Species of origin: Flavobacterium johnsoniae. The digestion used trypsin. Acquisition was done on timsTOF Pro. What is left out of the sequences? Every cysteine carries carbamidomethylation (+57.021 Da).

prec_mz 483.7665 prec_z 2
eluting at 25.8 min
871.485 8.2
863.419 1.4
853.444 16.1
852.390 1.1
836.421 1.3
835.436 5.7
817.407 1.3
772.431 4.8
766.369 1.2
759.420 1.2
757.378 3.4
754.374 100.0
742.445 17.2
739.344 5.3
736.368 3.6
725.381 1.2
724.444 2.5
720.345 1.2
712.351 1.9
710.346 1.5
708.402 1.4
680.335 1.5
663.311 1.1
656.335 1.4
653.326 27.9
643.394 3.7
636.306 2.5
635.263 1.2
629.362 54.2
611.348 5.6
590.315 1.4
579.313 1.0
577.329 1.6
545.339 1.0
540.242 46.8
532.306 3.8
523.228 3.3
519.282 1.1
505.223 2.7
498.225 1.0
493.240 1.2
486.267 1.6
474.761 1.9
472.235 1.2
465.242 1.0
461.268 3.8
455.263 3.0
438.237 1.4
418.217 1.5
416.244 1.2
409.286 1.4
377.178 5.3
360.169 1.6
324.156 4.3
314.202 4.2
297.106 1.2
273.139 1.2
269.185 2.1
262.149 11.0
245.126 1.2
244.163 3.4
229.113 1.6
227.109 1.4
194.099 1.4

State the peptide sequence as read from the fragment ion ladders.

A neutral mass of 965.518 Da follows from the precursor at m/z 483.7665 with charge 2+.

The y ladder begins at 19.018 (water plus a proton) and is read from the C-terminus:
y2 262.149: +243.131 = tentatively D + K, or R + S, order unknown
y3 377.178: +115.029 = D
y4 540.242: +163.064 = Y
y5 653.326: +113.084 = L/I
y6 754.374: +101.048 = T
y7 853.444: +99.070 = V
Last y ion to MH+: 113.08 = L/I

Combined: LVTLYD[243.131 Da]. These steps give only the mass of each gap. Mass does not tell L from I, so L stands for either.

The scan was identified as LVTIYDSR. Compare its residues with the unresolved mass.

SR accounts for the 243.131 gap (calc. 243.133).
Its calculated mass is 965.518 Da, and the precursor gives 965.518.

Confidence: very strong
Labelled peaks:
262.15  y2 +SR
377.18  y3 +D
540.24  y4 +Y
653.33  y5 +I
754.37  y6 +T
853.44  y7 +V
245.13  y2-17
736.37  y6-18
835.44  y7-18
836.42  y7-17
418.22  y7-18^2
409.29  b4-18
474.76  parent-18^2